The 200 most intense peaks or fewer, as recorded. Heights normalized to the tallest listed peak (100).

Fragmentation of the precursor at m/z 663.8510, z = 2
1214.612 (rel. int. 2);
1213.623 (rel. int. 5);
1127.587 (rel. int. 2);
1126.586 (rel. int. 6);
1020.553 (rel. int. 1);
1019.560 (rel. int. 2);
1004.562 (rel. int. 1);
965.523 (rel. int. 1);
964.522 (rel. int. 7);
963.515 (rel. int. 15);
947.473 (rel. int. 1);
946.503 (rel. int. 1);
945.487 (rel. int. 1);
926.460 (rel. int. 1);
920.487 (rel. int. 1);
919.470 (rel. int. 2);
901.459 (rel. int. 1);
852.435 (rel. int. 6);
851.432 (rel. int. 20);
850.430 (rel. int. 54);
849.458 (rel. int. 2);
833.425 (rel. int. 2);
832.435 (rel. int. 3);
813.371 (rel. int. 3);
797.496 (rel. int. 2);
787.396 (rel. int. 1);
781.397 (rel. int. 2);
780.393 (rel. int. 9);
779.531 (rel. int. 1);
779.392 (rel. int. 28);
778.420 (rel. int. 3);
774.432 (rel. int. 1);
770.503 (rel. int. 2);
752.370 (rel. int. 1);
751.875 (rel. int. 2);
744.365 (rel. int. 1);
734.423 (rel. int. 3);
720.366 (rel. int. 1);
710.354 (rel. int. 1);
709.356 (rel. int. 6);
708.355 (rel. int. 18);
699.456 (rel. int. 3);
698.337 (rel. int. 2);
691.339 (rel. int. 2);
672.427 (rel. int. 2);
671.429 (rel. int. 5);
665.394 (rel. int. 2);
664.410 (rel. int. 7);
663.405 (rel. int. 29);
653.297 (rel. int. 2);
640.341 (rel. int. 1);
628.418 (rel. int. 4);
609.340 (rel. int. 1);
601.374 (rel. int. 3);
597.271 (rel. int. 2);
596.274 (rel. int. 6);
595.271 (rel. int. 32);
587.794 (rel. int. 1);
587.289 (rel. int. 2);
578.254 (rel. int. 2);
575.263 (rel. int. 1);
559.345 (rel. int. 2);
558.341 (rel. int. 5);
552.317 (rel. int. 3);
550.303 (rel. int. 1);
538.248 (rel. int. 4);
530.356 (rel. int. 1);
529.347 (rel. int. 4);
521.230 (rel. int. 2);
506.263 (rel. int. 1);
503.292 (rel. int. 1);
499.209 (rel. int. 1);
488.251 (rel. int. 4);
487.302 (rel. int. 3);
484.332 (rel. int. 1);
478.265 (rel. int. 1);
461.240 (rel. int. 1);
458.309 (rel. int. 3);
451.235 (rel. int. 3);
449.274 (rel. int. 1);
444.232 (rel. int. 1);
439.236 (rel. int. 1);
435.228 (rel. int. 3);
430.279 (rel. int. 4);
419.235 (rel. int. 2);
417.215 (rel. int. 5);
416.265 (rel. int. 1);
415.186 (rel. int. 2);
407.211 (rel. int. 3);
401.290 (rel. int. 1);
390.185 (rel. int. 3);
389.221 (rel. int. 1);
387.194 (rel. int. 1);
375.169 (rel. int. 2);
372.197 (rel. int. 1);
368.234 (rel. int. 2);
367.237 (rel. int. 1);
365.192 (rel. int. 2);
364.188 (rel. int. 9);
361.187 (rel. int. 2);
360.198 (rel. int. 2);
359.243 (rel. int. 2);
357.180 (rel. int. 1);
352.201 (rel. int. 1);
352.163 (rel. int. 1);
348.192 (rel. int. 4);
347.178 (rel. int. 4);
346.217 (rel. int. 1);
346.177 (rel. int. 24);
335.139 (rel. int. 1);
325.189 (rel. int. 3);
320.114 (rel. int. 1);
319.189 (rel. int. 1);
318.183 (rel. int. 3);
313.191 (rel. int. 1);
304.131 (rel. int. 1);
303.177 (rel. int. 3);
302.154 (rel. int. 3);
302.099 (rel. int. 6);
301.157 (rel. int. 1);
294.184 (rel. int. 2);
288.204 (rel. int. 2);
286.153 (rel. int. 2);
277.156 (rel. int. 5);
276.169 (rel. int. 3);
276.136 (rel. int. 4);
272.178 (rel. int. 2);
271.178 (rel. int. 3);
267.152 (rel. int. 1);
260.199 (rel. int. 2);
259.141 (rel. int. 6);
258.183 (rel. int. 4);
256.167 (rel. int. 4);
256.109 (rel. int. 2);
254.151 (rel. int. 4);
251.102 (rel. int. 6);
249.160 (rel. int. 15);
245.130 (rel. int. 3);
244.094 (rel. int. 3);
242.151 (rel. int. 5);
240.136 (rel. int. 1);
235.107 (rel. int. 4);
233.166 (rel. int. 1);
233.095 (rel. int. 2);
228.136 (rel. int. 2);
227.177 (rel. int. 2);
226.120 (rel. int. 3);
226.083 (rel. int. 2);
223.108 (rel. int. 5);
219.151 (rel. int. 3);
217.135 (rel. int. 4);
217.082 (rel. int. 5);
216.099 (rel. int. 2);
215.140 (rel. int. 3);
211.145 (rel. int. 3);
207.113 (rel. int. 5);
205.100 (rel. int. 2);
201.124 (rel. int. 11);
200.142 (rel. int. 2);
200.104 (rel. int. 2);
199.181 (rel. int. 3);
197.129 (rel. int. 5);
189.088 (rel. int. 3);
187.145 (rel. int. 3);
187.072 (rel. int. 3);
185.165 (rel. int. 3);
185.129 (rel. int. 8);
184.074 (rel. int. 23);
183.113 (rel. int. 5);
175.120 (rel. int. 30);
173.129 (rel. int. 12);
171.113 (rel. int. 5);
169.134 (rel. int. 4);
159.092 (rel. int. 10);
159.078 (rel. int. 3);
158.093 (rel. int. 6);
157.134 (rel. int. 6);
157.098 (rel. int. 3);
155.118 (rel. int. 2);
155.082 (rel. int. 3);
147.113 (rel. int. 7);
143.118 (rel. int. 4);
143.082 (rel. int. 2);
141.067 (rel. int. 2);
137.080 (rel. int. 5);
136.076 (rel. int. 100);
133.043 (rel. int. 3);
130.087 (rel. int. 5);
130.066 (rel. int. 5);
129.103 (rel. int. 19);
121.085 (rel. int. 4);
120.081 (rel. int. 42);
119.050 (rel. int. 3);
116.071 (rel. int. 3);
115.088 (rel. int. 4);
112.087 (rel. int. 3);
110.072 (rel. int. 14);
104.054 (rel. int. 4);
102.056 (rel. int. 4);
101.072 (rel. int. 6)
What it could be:
1. LSYIAALGMMTR	very high, 99%
PTMs: none
Calculated monoisotopic mass: 1325.6836 Da
Precursor mass error: +2.9 ppm
Cleavages seen: 10 of 11
Protein's organism: Neurospora crassa
Measured neutral mass: 1325.687 Da
Residues the ladder does not order: L1-S2
Fragment assignments: 175.120 is y(1); 276.169 is y(2); 407.211 is y(3); 538.248 is y(4); 595.271 is y(5); 708.355 is y(6); 779.392 is y(7); 850.430 is y(8); 963.515 is y(9); 1126.586 is y(10); 201.124 is b(2); 364.188 is b(3); 920.487 is b(9); 158.093 is y(1)-NH3; 259.141 is y(2)-NH3; 390.185 is y(3)-NH3; 183.113 is b(2)-H2O; 346.177 is b(3)-H2O; 173.129 is a(2); 115.088 is internal AA-CO; 143.082 is internal AA; 143.118 is internal LG-CO; 157.134 is internal IA-CO; 171.113 is internal LG; 185.129 is internal IA; 205.100 is internal MT-CO; 223.108 is internal SY-CO; 233.095 is internal MT; 242.151 is internal ALG; 249.160 is internal YI-CO; 251.102 is internal SY; 256.167 is internal IAA; 277.156 is internal YI; 302.154 is internal LGM; 313.191 is internal AALG; 348.192 is internal YIA; 435.228 is internal SYIA; 104.054 is immonium M; 112.087 is immonium R-NH3; 136.076 is immonium Y; 137.080 is immonium Y M+1; 347.178 is b(3)-H2O M+1; 365.192 is b(3) M+1; 596.274 is y(5) M+1; 709.356 is y(6) M+1; 710.354 is y(6) M+2; 780.393 is y(7) M+1; 781.397 is y(7) M+2; 851.432 is y(8) M+1; 852.435 is y(8) M+2; 964.522 is y(9) M+1; 965.523 is y(9) M+2; 1127.587 is y(10) M+1

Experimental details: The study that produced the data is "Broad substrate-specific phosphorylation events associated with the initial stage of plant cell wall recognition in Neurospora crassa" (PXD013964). The sample is from Neurospora crassa. Sample details: strain: FGSC 2489; genotype: wild type; medium: Vogel's salts, pre-grown on 2% sucrose; treatment: D-xylose; dose: 2 mM; time: 2 minute. Protein cleavage by trypsin. The instrument in this experiment was Q Exactive.